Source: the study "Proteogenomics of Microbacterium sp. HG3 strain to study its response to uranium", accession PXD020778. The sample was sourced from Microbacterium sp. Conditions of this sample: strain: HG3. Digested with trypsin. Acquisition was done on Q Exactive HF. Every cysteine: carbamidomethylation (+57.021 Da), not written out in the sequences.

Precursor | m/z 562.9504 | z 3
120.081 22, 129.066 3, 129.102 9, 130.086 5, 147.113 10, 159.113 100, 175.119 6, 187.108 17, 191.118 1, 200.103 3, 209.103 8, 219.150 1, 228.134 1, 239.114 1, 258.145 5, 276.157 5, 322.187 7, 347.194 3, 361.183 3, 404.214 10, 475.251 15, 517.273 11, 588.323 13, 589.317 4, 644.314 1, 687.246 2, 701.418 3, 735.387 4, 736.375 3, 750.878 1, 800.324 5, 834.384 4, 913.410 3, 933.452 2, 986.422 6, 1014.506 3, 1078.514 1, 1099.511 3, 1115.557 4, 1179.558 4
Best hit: SVIAHTM[Oxidation]DDLLAGAEK
Estimated probability: 0.99
Other candidates: none
Mods: oxidation on M7
Formula: C71H119N19O26S
Theoretical neutral mass: 1685.8294 Da
Share of listed intensity explained: 72%
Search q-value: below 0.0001
Stretches of unproven order: S1-V2, I3-H5, M7-D9
Peak identities: 129.066 = int. AG, 129.102 = y1-H2O, 130.086 = y1-NH3, 147.113 = y1, 159.113 = a2, 187.108 = b2, 200.103 = int. AGA, 209.103 = int. AH, 239.114 = int. HT, 258.145 = y2-H2O, 276.157 = y2, 322.187 = int. IAH, 347.194 = y3, 404.214 = y4, 475.251 = y5, 701.418 = y7, 750.878 = y14++, 986.422 = b9, 1014.506 = y10-CH4SO, 1078.514 = y10, 1099.511 = b10, 1115.557 = y11-CH4SO, 1179.558 = y11